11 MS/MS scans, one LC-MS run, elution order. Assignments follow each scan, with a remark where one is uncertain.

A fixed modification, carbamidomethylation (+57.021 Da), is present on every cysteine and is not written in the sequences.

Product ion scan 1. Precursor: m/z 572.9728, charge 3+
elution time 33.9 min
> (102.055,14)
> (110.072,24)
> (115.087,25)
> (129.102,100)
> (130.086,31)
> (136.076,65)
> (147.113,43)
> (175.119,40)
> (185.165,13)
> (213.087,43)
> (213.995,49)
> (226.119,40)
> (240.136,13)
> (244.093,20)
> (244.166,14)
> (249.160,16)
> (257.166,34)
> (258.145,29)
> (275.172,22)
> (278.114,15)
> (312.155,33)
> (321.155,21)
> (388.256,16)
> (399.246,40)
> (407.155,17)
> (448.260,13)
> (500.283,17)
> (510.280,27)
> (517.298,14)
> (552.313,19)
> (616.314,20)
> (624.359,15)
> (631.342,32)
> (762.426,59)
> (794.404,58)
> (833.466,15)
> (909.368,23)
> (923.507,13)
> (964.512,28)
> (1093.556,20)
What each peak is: 102.055 is immonium E, 129.102 is y1-H2O, 130.086 is y1-NH3, 136.076 is immonium Y, 147.113 is y1, 258.145 is y2-NH3, 275.172 is y2, 388.256 is y3, 399.246 is b3, 407.155 is internal YNE, 517.298 is y4, 624.359 is b5, 631.342 is y5, 794.404 is y6, 923.507 is b8, 964.512 is y8, 1093.556 is y9
Proposed sequence: RKNPQEGLYNELQK
P(correct): 99%
Close rivals: none found
Monoisotopic mass: 1715.8955 Da; Bond coverage: 9 of 13; Taxon: Homo sapiens; Residues whose order the peaks leave open: R1-N3, P4-Q5, G7-L8

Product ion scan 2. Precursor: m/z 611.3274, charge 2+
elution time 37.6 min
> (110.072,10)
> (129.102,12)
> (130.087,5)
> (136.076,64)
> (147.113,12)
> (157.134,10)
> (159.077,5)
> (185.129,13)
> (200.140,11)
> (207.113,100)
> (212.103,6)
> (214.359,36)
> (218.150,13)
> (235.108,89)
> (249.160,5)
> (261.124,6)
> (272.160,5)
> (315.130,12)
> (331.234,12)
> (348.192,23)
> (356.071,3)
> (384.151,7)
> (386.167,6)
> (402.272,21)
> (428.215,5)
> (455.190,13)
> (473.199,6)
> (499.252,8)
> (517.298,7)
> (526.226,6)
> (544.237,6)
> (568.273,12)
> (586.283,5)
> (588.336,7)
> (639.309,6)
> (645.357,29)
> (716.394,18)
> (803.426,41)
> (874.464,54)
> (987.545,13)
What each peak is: 129.102 is y1-H2O, 130.087 is y1-NH3, 136.076 is immonium Y, 147.113 is y1, 157.134 is internal IA-CO, 159.077 is internal AS, 185.129 is internal IA, 200.140 is y2-H2O, 207.113 is a2, 218.150 is y2, 235.108 is b2, 272.160 is internal IAS, 315.130 is internal AGAD, 331.234 is y3, 348.192 is b3, 402.272 is y4, 517.298 is y5, 588.336 is y6, 645.357 is y7, 716.394 is y8, 803.426 is y9, 874.464 is y10, 987.545 is y11
Proposed sequence: AYIASAGADALAK
P(correct): 99%
Close rivals: none found
Monoisotopic mass: 1220.6401 Da; Bond coverage: 11 of 12; Taxon: Homo sapiens; Residues whose order the peaks leave open: A1-Y2

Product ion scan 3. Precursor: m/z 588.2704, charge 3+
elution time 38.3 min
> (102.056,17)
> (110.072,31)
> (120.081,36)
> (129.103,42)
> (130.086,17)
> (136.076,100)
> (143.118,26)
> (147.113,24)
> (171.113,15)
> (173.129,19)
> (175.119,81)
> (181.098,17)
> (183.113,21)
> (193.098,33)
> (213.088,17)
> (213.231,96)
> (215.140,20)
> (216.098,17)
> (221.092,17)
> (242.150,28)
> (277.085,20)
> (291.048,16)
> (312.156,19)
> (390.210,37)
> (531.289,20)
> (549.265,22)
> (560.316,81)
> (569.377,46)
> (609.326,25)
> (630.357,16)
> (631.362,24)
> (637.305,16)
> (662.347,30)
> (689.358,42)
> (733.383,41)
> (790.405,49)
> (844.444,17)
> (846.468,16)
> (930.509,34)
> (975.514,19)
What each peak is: 102.056 is immonium E, 136.076 is immonium Y, 175.119 is y1, 242.150 is b2, 390.210 is y3, 560.316 is y5, 689.358 is y6, 790.405 is y7
Proposed sequence: IQYEM[Oxidation]EYTEGISQR
P(correct): 90%
Close rivals: none found
Monoisotopic mass: 1761.7880 Da; Bond coverage: 6 of 13; Taxon: Homo sapiens; Residues whose order the peaks leave open: I1-Q2, Y3-Y7, G10-I11, S12-Q13

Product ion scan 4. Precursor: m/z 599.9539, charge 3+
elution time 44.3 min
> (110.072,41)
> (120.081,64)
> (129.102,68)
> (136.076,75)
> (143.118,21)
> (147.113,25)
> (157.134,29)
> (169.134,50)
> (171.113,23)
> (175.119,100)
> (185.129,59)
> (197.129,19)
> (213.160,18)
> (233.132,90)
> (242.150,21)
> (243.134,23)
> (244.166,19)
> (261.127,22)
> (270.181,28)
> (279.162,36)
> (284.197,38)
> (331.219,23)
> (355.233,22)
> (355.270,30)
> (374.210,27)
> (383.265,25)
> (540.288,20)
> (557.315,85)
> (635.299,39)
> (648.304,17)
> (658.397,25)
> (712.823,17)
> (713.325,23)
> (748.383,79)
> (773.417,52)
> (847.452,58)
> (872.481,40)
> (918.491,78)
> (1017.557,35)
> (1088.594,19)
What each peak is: 120.081 is immonium F, 136.076 is immonium Y, 175.119 is y1, 197.129 is b2-CH4SO, 233.132 is a2, 261.127 is b2, 279.162 is y4++, 331.219 is y2, 374.210 is b3, 540.288 is y4-NH3, 557.315 is y4, 648.304 is y10++, 712.823 is y11++, 713.325 is y11++ iso1
Proposed sequence: M[Oxidation]LIEFYESPDPERR
P(correct): 90%
Close rivals: none found
Monoisotopic mass: 1796.8403 Da; Bond coverage: 6 of 13; Taxon: Homo sapiens; Residues whose order the peaks leave open: M1-L2, F5-D10, P11-E12

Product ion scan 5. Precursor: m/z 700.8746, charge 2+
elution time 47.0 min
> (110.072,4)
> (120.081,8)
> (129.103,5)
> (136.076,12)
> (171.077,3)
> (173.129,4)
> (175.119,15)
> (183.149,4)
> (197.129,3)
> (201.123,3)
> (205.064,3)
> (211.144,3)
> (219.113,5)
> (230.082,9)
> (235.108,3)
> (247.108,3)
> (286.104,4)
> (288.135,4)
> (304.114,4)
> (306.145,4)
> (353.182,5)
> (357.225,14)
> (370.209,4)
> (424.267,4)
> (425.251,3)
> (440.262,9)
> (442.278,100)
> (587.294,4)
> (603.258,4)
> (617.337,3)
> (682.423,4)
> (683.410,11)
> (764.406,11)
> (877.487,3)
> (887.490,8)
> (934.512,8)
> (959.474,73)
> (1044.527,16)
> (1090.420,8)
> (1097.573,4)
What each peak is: 120.081 is immonium F, 173.129 is a2, 175.119 is y1, 183.149 is internal PI-CO, 201.123 is b2, 211.144 is internal PI, 357.225 is b3, 424.267 is y4-H2O, 425.251 is y4-NH3, 442.278 is y4, 603.258 is internal PGFWD, 959.474 is b8, 1044.527 is y9
Proposed sequence: LSRPGFWDPIGR
P(correct): 90%
Close rivals: none found
Monoisotopic mass: 1399.7361 Da; Bond coverage: 4 of 11; Taxon: Homo sapiens; Residues whose order the peaks leave open: L1-S2, P4-D8, P9-G11

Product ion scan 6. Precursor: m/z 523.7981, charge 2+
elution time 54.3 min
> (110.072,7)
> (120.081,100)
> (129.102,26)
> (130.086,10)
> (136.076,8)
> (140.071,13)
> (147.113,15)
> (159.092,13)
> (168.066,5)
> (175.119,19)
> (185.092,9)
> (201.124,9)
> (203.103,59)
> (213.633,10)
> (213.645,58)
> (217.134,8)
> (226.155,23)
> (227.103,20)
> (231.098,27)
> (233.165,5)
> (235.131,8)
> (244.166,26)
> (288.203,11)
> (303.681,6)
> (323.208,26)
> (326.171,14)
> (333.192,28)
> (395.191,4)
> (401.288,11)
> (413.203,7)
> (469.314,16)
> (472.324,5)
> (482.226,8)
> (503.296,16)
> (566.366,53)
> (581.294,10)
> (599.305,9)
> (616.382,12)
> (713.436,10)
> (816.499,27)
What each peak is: 129.102 is y1-H2O, 130.086 is y1-NH3, 147.113 is y1, 159.092 is immonium W, 203.103 is a2, 231.098 is b2, 333.192 is y2, 413.203 is b4-H2O, 503.296 is y4, 616.382 is y5, 816.499 is y7
Proposed sequence: TESLLGLWK
P(correct): 99%
Close rivals: none found
Monoisotopic mass: 1045.5808 Da; Bond coverage: 5 of 8; Taxon: Homo sapiens; Residues whose order the peaks leave open: T1-E2, S3-L4, G6-L7

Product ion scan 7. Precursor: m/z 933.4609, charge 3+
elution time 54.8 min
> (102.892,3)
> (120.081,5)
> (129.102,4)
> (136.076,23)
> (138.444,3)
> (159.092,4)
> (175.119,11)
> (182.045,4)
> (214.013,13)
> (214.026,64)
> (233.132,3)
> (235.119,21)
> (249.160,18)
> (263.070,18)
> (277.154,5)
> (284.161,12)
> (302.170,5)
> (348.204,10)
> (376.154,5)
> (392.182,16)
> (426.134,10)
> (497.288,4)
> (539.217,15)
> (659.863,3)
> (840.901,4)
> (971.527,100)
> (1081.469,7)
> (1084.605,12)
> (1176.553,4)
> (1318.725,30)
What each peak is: 136.076 is immonium Y, 175.119 is y1, 235.119 is internal PH, 249.160 is a2, 263.070 is internal DM[Oxidation], 277.154 is b2, 348.204 is internal LPH, 376.154 is internal DM[Oxidation]I, 392.182 is b3, 426.134 is internal YDM[Oxidation], 539.217 is b4, 659.863 is y12++, 971.527 is y9, 1084.605 is y10, 1318.725 is y12
Proposed sequence: LYDM[Oxidation]IADLGDDELPHIPSGIINQSR
P(correct): 90%
Close rivals: none found
Monoisotopic mass: 2797.3593 Da; Bond coverage: 7 of 24; Taxon: Homo sapiens; Residues whose order the peaks leave open: L1-Y2, I5-L13, P14-H15, P17-S24

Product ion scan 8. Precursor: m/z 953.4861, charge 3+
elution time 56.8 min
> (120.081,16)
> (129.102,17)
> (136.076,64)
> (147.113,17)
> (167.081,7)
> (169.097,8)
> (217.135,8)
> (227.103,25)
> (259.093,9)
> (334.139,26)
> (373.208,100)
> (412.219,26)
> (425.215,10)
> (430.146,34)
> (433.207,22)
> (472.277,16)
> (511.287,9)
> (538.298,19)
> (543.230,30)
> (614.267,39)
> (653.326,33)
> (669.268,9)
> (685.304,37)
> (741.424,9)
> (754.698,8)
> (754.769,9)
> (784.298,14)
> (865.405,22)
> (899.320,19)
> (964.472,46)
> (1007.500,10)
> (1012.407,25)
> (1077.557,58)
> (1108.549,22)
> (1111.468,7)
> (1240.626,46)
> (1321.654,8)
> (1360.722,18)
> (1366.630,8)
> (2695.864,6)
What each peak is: 120.081 is immonium F, 129.102 is y1-H2O, 136.076 is immonium Y, 147.113 is y1, 227.103 is internal PE, 373.208 is y3, 412.219 is internal PSLN, 425.215 is b4, 433.207 is b8++, 472.277 is y4, 511.287 is internal PSLNV, 538.298 is b5, 653.326 is b6, 865.405 is b8, 964.472 is b9, 1007.500 is y9, 1077.557 is b10, 1108.549 is y10, 1240.626 is b11, 1321.654 is y12
Proposed sequence: SLSHIDPDVLYPSLNVTSFDSVVPEK
P(correct): 99%
Close rivals: none found
Monoisotopic mass: 2857.4386 Da; Bond coverage: 13 of 25; Taxon: Homo sapiens; Residues whose order the peaks leave open: S1-H4, P7-D8, P12-L14, N15-V16, S18-V22, P24-E25

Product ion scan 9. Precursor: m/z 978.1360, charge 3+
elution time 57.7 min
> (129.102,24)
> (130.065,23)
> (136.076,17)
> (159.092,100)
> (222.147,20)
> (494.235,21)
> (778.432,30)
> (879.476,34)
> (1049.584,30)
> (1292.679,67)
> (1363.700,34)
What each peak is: 129.102 is y1-H2O, 159.092 is y3-H2O++, 494.235 is b5, 778.432 is y8, 879.476 is y9, 1049.584 is y11, 1292.679 is y13, 1363.700 is y14
Proposed sequence: DVHAASSPGM[Oxidation]GGAAASWAGWAVTGVSSLTSK
P(correct): 60%
Close rivals: other, probability 40%

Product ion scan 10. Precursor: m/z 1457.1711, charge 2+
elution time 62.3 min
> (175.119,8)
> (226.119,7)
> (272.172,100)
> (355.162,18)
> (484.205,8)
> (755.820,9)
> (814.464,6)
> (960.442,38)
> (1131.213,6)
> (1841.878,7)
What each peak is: 175.119 is y1, 226.119 is internal PQ, 272.172 is y2, 355.162 is internal PQE, 484.205 is internal PQEE, 960.442 is y8, 1841.878 is y15
Proposed sequence: LNPQEEVDM[Oxidation]PVFFYIDPEFAEDPR
P(correct): 60%
Close rivals: other, probability 40%

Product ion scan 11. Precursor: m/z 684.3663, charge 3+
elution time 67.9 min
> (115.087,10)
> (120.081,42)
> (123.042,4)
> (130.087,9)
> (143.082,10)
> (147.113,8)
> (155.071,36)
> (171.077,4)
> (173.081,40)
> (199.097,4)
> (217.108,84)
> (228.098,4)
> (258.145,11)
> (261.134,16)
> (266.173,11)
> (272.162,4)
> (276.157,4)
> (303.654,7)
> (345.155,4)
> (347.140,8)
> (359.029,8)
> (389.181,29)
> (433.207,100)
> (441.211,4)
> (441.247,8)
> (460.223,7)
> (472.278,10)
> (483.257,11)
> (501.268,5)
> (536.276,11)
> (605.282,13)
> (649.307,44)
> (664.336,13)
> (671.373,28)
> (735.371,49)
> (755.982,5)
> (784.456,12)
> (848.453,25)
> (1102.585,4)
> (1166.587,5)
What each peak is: 115.087 is a2, 120.081 is immonium F, 130.087 is y1-NH3, 143.082 is b2, 147.113 is y1, 258.145 is y2-H2O, 272.162 is internal LSA, 276.157 is y2, 347.140 is internal AQM[Oxidation], 460.223 is internal LAQM[Oxidation], 472.278 is y4-CH4SO, 483.257 is b6-H2O, 501.268 is b6, 536.276 is y4, 664.336 is y5, 671.373 is y6-CH4SO, 735.371 is y6, 784.456 is y7-CH4SO, 848.453 is y7, 1102.585 is y10-CH4SO, 1166.587 is y10
Proposed sequence: AATSGILSALGNFLAQM[Oxidation]IEK
P(correct): 90%
Close rivals: none found
Monoisotopic mass: 2050.0769 Da; Bond coverage: 9 of 19; Taxon: Homo sapiens; Residues whose order the peaks leave open: T3-I6, L7-L10, G11-F13, M17-I18

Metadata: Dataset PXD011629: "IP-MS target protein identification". Monoclonal antibodies were used to immunoprecipitate their target proteins from cell culture extracts, maize or zebrafish tissue lysates. The specific bands, identified by comparison with a negative antibody control on SDS-PAGE and Western blot, were excised and analysed by LC-MS/MS to identify the antigen. Recorded for this sample: material: SDS-PAGE gel band of immunoprecipitate; treatment: immunoprecipitation with monoclonal antibody; extract: antibody pull-down, in-gel digest. The proteins were cleaved with trypsin. Frag. method: HCD.